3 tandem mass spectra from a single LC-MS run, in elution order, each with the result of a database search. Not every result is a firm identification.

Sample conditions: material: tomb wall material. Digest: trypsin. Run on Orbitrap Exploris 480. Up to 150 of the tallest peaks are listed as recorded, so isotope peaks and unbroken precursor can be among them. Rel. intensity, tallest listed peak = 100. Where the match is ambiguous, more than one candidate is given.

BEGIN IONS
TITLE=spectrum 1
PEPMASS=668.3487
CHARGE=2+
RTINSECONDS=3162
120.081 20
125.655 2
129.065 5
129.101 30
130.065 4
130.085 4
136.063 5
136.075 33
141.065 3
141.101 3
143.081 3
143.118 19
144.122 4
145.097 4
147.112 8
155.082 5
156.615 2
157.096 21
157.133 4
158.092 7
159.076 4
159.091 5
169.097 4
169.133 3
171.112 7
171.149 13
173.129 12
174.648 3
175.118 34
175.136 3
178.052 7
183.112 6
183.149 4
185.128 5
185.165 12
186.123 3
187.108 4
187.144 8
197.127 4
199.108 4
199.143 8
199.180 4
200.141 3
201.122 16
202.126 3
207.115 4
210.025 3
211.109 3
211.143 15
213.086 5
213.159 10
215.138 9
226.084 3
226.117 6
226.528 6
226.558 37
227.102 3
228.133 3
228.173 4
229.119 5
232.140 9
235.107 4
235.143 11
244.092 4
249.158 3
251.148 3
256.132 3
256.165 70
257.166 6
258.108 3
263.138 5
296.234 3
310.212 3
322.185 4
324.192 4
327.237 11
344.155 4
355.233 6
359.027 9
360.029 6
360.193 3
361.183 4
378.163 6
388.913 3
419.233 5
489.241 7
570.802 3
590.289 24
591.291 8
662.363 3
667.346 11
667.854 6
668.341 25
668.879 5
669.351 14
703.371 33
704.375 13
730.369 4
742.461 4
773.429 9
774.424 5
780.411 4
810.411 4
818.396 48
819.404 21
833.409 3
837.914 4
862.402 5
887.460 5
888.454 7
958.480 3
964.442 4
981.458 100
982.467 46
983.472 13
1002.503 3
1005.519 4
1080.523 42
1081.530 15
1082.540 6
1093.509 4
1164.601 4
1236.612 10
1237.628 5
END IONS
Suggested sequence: VGVVYDITQQ[Deamidated]GR
Assignment confidence: 90%
Other candidates: VGVVYDITQ[Deamidated]QGR [10%]
Peak labels (top candidate):
129.10 a2
136.08 imm(Y)
157.10 b2
158.09 y1-NH3
171.15 internal VV-CO
175.12 y1
187.14 internal IT-CO
197.13 internal IT-H2O
199.14 internal VV
201.12 internal DI-CO
202.13 internal DI-CO iso1
215.14 internal IT
228.17 a3
229.12 internal DI
232.14 y2
235.14 internal VY-CO
256.17 b3
257.17 b3 iso1
258.11 internal QQ[Deamidated]
263.14 internal VY
327.24 a4
344.16 y3-NH3
355.23 b4
361.18 y3
378.16 internal VYD
489.24 y4
590.29 y5
591.29 y5 iso1
703.37 y6
704.38 y6 iso1
818.40 y7
819.40 y7 iso1
958.48 b9-NH3
964.44 y8-NH3
981.46 y8
982.47 y8 iso1
983.47 y8 iso2
1080.52 y9
1081.53 y9 iso1
1082.54 y9 iso2
1236.61 y11

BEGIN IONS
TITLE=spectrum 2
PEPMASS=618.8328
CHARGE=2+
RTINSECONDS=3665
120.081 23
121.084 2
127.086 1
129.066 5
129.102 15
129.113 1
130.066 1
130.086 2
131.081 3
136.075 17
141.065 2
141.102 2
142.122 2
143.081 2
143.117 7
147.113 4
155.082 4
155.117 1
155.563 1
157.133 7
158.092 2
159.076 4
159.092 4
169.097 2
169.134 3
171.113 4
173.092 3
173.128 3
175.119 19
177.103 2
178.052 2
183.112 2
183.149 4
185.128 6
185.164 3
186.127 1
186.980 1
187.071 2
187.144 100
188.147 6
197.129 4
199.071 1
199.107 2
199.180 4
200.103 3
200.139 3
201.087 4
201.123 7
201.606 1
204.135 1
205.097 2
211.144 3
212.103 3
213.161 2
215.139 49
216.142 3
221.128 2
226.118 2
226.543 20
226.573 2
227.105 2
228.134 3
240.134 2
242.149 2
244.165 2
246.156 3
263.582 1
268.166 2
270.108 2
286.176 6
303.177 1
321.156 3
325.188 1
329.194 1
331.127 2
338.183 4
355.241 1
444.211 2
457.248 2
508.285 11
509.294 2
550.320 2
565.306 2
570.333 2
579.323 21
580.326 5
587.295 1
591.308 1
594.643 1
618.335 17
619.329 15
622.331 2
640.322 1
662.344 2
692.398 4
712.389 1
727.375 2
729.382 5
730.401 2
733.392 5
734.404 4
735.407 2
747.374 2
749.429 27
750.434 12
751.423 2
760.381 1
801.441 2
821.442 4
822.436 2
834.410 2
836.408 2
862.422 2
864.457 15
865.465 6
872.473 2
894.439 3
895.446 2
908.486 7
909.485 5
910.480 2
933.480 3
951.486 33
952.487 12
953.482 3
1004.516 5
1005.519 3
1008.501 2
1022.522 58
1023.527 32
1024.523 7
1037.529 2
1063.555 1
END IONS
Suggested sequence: unassigned

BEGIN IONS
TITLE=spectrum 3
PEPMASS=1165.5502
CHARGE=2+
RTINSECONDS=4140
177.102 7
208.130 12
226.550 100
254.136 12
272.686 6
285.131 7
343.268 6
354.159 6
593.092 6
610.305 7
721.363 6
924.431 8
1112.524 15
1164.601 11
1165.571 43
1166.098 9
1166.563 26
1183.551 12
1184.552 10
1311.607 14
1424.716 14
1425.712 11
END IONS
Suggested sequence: GFAEAGSDGIIQASTGGAEFASGTK at M+1
Assignment confidence: 60%
Other candidates: other [40%]
Peak labels:
177.10 a2
610.31 y6
721.36 y7-H2O
924.43 y10
1112.52 y12
1183.55 y13
1184.55 y13 iso1
1311.61 y14
1424.72 y15
1425.71 y15 iso1